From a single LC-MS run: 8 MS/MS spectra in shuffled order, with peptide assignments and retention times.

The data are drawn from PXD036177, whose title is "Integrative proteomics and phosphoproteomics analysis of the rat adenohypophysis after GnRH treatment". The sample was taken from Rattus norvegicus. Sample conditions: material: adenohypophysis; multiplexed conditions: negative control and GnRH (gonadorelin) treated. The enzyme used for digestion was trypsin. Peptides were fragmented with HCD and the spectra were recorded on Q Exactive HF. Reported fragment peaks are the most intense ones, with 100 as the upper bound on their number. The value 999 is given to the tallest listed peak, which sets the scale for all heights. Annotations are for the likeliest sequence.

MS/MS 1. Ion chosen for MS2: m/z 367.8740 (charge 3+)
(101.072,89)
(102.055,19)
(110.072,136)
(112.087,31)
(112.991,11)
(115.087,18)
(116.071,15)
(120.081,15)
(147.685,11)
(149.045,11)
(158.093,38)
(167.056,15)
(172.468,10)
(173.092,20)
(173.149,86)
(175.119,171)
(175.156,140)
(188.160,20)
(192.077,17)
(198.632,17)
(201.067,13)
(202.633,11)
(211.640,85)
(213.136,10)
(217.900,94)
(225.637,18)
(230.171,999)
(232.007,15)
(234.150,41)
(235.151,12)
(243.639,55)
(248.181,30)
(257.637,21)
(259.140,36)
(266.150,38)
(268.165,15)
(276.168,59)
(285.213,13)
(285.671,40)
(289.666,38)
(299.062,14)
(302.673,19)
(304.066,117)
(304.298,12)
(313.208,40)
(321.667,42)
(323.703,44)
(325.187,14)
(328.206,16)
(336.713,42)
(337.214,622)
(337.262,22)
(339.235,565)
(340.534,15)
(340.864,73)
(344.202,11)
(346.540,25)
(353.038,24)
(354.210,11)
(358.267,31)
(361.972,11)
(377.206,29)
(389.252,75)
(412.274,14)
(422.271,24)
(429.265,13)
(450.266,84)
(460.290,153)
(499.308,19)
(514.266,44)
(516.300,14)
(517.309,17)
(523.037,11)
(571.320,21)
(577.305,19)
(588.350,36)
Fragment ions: 101.072 = imm. Q, 110.072 = imm. H, 112.087 = imm. R-NH3, 158.093 = y1-NH3, 175.119 = y1, 230.171 = intact tag, 257.637 = b2++, 259.140 = y2-NH3, 276.168 = y2, 285.671 = y5-H2O++, 321.667 = b3++, 346.540 = prec-CH4SO+++, 377.206 = b1, 389.252 = y3, 450.266 = b2-CH4SO, 460.290 = y4, 514.266 = b2, 571.320 = y5-NH3, 588.350 = y5
Leading candidate: (+229.16)-M(+15.99)HQAITR (0.99)
Recorded at 6.9 min

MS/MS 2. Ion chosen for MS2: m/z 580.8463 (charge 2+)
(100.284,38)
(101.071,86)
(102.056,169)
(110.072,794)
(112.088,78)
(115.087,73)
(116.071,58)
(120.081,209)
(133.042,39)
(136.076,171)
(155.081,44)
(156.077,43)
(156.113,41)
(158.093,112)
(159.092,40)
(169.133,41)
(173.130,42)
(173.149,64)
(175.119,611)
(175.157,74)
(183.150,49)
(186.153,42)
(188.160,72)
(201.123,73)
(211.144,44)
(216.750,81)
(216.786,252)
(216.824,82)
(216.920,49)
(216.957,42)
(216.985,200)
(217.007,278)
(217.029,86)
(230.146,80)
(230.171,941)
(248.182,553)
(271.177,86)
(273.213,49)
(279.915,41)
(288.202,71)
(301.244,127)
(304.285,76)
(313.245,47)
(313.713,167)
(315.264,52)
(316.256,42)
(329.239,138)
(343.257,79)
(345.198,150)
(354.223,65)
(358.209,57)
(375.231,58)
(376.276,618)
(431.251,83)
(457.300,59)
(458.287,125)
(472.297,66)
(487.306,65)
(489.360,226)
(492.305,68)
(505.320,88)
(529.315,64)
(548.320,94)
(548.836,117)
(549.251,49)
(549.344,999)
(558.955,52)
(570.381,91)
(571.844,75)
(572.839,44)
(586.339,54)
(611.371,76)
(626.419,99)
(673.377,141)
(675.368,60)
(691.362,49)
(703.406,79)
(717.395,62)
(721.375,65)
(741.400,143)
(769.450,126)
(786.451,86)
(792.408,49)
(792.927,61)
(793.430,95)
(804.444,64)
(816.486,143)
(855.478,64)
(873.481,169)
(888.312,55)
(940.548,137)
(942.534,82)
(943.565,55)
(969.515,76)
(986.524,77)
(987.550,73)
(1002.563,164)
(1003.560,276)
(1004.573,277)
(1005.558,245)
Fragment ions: 101.071 = imm. Q, 112.088 = imm. R-NH3, 158.093 = y1-NH3, 175.119 = y1, 230.171 = intact tag, 271.177 = y2-NH3, 288.202 = y2, 345.198 = b1, 358.209 = y3-NH3, 375.231 = y3, 458.287 = b2, 571.844 = prec-H2O++, 586.339 = b3, 673.377 = b4, 703.406 = y6, 786.451 = b5, 816.486 = y7, 855.478 = b6-H2O, 873.481 = b6
Leading candidate: (+229.16)-DIQSLSLR (0.99)
Recorded at 34.4 min

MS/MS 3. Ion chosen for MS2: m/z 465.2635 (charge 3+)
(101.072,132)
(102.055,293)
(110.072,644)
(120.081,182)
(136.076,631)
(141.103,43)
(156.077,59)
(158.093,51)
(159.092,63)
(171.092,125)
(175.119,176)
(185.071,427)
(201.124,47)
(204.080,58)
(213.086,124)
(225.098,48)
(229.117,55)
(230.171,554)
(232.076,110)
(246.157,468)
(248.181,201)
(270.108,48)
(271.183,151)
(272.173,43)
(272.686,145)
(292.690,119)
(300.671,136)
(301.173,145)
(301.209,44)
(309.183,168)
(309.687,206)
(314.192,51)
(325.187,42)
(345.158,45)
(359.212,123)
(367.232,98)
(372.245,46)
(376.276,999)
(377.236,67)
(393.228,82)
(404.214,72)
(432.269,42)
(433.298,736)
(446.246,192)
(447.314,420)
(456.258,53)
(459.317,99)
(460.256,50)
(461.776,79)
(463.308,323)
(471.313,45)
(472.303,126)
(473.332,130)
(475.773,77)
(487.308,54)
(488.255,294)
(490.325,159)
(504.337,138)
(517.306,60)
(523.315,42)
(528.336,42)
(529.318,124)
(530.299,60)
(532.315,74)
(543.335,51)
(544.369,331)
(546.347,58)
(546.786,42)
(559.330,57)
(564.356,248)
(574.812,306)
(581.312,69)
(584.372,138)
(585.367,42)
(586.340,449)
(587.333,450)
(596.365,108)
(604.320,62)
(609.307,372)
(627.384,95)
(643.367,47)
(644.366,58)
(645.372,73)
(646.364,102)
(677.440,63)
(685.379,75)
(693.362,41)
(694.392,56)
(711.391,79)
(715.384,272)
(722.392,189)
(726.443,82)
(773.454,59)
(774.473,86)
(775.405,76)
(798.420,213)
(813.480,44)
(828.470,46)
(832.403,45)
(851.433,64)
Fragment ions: 102.055 = imm. E, 136.076 = imm. Y, 230.171 = intact tag, 270.108 = int(GPD), 325.187 = int(LGGP), 359.212 = b1, 376.276 = y1, 433.298 = y2, 529.318 = b3, 586.340 = b4, 596.365 = y3, 711.391 = y4, 798.420 = b6
Leading candidate: (+229.16)-ELGGPDYGK(+229.16) (0.99)
Recorded at 27.6 min

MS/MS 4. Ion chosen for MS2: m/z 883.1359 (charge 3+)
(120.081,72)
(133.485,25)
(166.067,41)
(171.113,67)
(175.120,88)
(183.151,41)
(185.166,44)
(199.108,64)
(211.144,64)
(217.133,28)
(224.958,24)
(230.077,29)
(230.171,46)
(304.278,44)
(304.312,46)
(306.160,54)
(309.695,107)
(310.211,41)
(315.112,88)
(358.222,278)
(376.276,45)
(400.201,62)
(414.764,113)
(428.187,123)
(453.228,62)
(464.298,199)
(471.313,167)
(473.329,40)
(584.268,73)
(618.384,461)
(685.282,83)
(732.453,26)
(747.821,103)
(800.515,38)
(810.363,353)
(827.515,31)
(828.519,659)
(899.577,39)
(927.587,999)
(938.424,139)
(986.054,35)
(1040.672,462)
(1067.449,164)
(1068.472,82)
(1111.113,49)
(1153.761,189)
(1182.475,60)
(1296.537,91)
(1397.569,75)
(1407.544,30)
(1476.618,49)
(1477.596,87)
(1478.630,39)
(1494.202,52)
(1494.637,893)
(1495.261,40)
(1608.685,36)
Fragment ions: 120.081 = imm. F, 171.113 = int(PT-CO), 175.120 = y1, 183.151 = int(PI-CO), 199.108 = int(PT), 211.144 = int(PI), 230.077 = int(ND), 230.171 = intact tag, 306.160 = y2, 310.211 = int(PIV), 453.228 = y3, 471.313 = b2, 584.268 = y4, 618.384 = b3, 685.282 = int(PTNDEQ), 747.821 = y12++, 810.363 = y6, 828.519 = b5, 927.587 = b6, 938.424 = y7, 1040.672 = b7, 1153.761 = b8, 1296.537 = y10, 1476.618 = y12-H2O, 1494.637 = y12
Leading candidate: (+229.16)-QIFPIVIIPTNDEQPEMFMR (0.99)
Recorded at 55.8 min

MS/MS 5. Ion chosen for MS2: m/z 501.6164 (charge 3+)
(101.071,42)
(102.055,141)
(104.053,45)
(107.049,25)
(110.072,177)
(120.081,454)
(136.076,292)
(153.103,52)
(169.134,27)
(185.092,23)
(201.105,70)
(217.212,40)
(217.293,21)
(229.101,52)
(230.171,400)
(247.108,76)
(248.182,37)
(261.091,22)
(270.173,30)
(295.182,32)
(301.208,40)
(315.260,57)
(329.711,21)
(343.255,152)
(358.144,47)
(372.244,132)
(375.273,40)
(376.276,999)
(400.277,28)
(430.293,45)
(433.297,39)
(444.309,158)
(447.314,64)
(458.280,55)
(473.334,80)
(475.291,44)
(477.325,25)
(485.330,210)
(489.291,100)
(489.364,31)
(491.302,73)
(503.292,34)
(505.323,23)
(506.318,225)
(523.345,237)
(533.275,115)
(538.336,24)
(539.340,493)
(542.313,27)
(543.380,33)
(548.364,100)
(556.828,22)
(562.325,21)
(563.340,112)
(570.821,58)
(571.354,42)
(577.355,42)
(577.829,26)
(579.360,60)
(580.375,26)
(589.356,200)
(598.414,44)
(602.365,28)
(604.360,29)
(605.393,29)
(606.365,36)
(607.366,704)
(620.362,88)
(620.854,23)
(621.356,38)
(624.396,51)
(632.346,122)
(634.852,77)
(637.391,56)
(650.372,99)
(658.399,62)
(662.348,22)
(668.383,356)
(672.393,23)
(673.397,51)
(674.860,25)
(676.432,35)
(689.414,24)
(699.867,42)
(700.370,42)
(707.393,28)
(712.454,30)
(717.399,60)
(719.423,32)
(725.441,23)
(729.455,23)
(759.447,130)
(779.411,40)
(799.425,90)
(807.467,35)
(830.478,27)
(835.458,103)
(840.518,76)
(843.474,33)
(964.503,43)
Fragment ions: 102.055 = imm. E, 104.053 = imm. M, 136.076 = imm. Y, 201.105 = int(PM-CO), 229.101 = int(PM), 230.171 = intact tag, 261.091 = int(ME), 270.173 = y2++, 315.260 = a1, 343.255 = b1, 358.144 = int(PME), 376.276 = y1, 506.318 = b2, 539.340 = y2, 589.356 = b3-H2O, 607.366 = b3, 650.372 = y3-H2O, 668.383 = y3, 799.425 = y4, 807.467 = a5, 835.458 = b5, 964.503 = b6
Leading candidate: (+229.16)-IYTPMEYK(+229.16) (0.99)
Apparently also in the isolation window: (+229.16)-AALLNQHYQVNFK(+229.16) [z=4] - 372.244 = b2, 485.330 = b3, 523.345 = y2, 598.414 = b4, 637.391 = y3, 712.454 = b5, 840.518 = b6
Recorded at 40.8 min

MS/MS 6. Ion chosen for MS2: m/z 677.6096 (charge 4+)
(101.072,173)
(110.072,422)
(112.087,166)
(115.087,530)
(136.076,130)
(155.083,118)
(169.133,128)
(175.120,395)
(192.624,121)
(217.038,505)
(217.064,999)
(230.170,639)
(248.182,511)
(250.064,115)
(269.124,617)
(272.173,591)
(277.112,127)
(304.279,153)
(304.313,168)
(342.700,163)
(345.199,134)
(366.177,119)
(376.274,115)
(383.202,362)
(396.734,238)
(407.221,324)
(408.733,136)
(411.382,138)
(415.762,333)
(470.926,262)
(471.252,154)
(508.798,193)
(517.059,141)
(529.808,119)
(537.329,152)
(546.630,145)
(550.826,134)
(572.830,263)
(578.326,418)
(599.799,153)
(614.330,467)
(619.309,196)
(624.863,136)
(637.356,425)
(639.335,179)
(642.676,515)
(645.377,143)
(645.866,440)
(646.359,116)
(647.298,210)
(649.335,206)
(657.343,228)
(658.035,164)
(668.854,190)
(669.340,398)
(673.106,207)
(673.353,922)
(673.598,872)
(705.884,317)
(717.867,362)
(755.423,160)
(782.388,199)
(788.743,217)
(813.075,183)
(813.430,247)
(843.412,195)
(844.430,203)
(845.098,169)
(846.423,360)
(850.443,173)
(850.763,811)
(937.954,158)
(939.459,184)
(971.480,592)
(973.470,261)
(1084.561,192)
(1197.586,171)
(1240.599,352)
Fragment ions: 101.072 = imm. Q, 110.072 = imm. H, 112.087 = imm. R-NH3, 175.120 = y1, 230.170 = intact tag, 272.173 = y2, 342.700 = y5++, 345.199 = b1, 366.177 = int(EHV), 407.221 = y6++, 415.762 = b3++, 470.926 = b7+++, 508.798 = b4++, 546.630 = b9+++, 572.830 = b5++, 599.799 = y9++, 637.356 = b6++, 649.335 = y10++, 673.106 = prec-H2O++++, 673.353 = prec-NH3++++, 673.598 = prec-NH3++++ isotope, 705.884 = b7++, 717.867 = y11++, 755.423 = b8++, 782.388 = y12++, 813.430 = y6, 845.098 = b16+++, 846.423 = y13++, 939.459 = y14++
Leading candidate: (+229.16)-DK(+229.16)QWQEHVQQEEQQRPR (0.99)
Recorded at 18.3 min

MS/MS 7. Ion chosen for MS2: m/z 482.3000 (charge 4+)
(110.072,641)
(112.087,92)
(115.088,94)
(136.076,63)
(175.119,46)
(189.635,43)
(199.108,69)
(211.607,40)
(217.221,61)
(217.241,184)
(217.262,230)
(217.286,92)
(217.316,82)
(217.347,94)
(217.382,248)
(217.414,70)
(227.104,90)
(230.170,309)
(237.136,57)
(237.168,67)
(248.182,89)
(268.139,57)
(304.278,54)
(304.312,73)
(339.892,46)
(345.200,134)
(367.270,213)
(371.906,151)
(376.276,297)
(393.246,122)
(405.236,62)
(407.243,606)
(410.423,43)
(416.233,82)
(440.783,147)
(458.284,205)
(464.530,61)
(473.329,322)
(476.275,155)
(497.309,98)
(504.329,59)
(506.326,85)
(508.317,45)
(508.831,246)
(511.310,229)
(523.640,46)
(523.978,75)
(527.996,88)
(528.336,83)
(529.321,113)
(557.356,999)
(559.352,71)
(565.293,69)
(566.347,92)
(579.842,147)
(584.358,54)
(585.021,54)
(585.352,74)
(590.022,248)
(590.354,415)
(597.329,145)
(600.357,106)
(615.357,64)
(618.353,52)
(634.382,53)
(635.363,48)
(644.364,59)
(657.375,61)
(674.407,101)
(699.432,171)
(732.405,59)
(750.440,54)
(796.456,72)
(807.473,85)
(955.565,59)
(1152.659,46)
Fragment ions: 112.087 = imm. R-NH3, 230.170 = intact tag, 345.200 = b1, 367.270 = y2++, 371.906 = y6+++, 376.276 = y1, 407.243 = b6++, 416.233 = b2, 504.329 = y10+++, 508.831 = y5++, 511.310 = b3-H2O, 527.996 = y11+++, 529.321 = b3, 557.356 = y6++, 597.329 = b10++, 600.357 = b4, 657.375 = b5, 699.432 = y9++, 796.456 = b6-NH3
Leading candidate: (+229.16)-DAIAGRPPADK(+229.16)K(+229.16) (0.99)
Recorded at 18.9 min

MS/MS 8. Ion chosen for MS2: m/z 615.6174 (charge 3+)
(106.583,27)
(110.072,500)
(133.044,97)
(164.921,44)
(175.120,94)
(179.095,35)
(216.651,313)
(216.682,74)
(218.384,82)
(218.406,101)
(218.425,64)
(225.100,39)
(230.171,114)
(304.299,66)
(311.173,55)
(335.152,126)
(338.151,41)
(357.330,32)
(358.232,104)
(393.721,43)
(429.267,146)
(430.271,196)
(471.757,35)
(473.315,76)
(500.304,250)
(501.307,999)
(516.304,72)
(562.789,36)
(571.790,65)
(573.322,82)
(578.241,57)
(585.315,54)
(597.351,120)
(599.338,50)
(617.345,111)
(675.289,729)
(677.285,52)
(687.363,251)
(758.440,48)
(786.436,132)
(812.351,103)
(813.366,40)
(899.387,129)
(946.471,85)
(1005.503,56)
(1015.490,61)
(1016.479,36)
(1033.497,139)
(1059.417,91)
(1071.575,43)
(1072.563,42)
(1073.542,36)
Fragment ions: 110.072 = imm. H, 133.044 = imm. C(cam), 175.120 = y1, 225.100 = int(SH), 230.171 = intact tag, 335.152 = y2, 338.151 = y5++, 516.304 = b3, 573.322 = b4, 578.241 = y4, 675.289 = y5, 687.363 = b5, 758.440 = a6, 786.436 = b6, 812.351 = y6, 899.387 = y7, 946.471 = b7, 1005.503 = a8, 1015.490 = b8-H2O, 1016.479 = b8-NH3, 1033.497 = b8, 1059.417 = y8
Leading candidate: (+229.16)-TGQGNVC(+57.02)SHPNEC(+57.02)R (0.99)
Recorded at 7.9 min